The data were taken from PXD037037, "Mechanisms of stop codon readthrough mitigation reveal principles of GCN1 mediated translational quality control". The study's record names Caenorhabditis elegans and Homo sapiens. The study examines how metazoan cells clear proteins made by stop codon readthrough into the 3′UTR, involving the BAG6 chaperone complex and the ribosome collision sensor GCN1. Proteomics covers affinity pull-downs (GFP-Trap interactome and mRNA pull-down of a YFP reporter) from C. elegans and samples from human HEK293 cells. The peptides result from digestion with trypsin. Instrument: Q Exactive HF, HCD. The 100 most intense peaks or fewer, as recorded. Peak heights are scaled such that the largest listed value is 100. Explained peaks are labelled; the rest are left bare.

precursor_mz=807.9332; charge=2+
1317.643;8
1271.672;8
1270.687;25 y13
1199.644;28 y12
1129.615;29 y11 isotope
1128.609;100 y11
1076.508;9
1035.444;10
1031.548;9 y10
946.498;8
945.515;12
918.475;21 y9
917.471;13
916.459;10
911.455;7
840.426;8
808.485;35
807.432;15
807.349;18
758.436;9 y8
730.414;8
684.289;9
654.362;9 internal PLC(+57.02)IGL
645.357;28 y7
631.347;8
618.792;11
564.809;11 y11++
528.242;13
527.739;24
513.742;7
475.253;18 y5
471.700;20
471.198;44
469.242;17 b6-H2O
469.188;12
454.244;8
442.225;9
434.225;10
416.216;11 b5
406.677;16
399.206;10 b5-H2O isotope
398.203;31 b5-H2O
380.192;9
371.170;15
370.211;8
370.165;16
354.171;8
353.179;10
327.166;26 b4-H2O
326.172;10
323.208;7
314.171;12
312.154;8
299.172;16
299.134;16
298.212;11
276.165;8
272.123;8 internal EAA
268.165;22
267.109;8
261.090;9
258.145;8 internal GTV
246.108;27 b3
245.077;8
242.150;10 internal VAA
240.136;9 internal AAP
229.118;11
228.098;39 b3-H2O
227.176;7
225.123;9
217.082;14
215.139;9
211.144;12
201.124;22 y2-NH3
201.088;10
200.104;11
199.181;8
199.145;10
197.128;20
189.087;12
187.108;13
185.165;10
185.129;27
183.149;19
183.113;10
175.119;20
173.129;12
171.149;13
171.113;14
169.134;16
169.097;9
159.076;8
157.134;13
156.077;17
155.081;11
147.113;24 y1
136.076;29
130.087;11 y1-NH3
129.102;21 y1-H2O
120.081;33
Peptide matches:
* SGTVAAPLC(+57.02)IGLGEAAK (confidence 99%)
Modifications: carbamidomethylation on C9; Molecular formula: C69H119N19O23S; Theoretical neutral mass: 1613.8447 Da; Error: +4.4 ppm; Bond coverage: 10 of 16; From protein: cysteine desulfurase (nfs-1, O61741); Protein positions: 248-264; Organism: Caenorhabditis elegans; Measured neutral mass: 1613.852 Da; Order not shown by the fragments: S1-T3, G11-L12, G13-A16